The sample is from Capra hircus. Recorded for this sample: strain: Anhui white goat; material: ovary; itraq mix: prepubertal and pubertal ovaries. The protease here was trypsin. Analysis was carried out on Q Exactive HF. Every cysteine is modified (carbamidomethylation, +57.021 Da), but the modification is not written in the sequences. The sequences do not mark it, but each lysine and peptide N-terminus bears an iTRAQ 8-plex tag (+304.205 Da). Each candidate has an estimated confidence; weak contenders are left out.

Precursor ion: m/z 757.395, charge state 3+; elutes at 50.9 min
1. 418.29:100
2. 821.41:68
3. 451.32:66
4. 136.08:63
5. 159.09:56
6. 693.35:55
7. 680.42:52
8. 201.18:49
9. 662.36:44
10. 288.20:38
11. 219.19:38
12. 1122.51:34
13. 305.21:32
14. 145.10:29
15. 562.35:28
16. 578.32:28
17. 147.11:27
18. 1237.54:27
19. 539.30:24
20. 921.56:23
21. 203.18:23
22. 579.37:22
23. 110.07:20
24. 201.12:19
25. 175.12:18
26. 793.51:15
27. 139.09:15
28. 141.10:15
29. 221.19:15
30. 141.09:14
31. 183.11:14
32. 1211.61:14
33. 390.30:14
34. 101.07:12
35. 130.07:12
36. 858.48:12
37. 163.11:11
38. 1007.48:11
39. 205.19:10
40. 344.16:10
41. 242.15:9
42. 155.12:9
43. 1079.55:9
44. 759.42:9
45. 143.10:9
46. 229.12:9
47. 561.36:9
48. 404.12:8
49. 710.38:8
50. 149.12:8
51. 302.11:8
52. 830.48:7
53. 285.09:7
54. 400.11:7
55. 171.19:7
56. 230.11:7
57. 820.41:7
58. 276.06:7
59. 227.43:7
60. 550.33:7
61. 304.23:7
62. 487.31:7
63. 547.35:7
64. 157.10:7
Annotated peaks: 110.07 is immonium H; 136.08 is immonium Y; 175.12 is y1; 390.30 is a1; 418.29 is b1; 539.30 is y4; 547.35 is b2; 662.36 is b3; 693.35 is int PVYGIY; 759.42 is b4; 858.48 is b5
Sequence: IEDPVYGIYYVDHINR [60%]; or another sequence or form [40%]
Observed mass: 2269.163 Da